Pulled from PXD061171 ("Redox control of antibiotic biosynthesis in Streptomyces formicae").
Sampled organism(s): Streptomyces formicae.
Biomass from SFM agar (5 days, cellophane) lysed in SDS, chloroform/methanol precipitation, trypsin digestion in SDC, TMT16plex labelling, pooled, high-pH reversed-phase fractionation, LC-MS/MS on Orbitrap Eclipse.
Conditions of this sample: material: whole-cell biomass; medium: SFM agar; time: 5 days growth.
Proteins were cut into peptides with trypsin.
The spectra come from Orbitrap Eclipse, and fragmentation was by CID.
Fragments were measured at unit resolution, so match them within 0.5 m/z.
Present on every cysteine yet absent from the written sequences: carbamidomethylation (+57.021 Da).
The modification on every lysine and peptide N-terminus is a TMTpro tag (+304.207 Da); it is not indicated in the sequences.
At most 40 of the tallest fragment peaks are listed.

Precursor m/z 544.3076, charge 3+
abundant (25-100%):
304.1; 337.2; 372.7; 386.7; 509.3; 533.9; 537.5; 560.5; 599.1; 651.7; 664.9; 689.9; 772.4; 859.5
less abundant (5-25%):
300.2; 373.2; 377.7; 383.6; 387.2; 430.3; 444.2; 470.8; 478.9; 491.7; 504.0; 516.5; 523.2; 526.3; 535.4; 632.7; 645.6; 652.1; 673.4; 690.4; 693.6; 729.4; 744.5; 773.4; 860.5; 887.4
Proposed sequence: AAILADPGTAEAAR
ID confidence: 0.90
Alternative assignments: none in contention
Elemental formula: C64[13C]7H120N18[15N]2O23 | Calculated mass: 1629.9011 Da | Mass error: -0.1 ppm | Matched intensity: 33% | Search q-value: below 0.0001 | Protein's organism: Streptomyces formicae | Neutral mass: 1629.901 Da
Fragment annotation:
386.7 → y8++
560.5 → b3
772.4 → y8
859.5 → b6
887.4 → y9
478.9 → b7++
444.2 → y9++
860.5 → b6 iso1
300.2 → y3-NH3
693.6 → b12++
673.4 → b4
744.5 → b5
773.4 → y8 iso1